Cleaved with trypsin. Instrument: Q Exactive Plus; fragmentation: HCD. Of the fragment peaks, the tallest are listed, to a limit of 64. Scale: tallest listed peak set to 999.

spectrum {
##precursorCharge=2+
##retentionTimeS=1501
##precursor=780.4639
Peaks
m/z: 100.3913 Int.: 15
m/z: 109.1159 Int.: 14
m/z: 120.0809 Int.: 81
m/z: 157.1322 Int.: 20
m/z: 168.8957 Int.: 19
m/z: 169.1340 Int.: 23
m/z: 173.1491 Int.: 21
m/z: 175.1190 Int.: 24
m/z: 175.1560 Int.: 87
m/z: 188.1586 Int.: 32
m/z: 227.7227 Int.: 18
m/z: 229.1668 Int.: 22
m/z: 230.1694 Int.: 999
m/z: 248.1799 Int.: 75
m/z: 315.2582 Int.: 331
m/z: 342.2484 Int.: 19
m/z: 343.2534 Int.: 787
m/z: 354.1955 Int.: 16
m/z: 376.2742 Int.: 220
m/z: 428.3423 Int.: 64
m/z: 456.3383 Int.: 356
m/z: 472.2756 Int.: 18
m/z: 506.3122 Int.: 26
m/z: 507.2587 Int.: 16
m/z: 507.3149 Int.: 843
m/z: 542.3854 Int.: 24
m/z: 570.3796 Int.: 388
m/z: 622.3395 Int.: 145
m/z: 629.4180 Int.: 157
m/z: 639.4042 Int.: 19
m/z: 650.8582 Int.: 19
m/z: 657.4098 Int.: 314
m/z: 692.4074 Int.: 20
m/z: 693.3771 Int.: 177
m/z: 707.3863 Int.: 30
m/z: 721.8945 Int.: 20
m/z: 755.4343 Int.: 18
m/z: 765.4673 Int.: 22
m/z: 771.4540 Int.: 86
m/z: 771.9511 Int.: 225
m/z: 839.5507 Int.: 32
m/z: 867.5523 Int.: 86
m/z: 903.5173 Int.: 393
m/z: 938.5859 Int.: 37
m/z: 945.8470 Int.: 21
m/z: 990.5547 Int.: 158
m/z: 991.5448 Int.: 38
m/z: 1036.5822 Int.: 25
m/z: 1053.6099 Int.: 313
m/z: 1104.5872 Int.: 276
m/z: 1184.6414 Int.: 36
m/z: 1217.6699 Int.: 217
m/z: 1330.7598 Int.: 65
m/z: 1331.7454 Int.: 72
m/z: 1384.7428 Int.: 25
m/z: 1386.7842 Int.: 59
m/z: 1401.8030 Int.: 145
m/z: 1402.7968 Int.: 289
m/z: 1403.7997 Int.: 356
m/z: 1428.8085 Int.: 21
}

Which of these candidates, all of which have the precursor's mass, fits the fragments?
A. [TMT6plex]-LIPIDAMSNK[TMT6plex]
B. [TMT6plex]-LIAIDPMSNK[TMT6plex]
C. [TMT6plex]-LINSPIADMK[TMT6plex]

The answer is C. In terms of matched b and y ions, the counts are 6 for A, 6 for B and 16 for C.

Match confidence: 0.99
Marked peaks:
m/z 230.1694: intact tag
m/z 315.2582: a1+
m/z 343.2534: b1+
m/z 376.2742: y1+
m/z 428.3423: a2+
m/z 456.3383: b2+
m/z 507.3149: y2+
m/z 542.3854: a3+
m/z 570.3796: b3+
m/z 622.3395: y3+
m/z 629.4180: a4+
m/z 639.4042: b4-H2O+
m/z 657.4098: b4+
m/z 693.3771: y4+
m/z 771.4540: p-H2O++
m/z 771.9511: p-NH3++
m/z 839.5507: a6+
m/z 867.5523: b6+
m/z 903.5173: y6+
m/z 938.5859: b7+
m/z 990.5547: y7+
m/z 1036.5822: b8-NH3+
m/z 1053.6099: b8+
m/z 1104.5872: y8+
m/z 1184.6414: b9+
m/z 1217.6699: y9+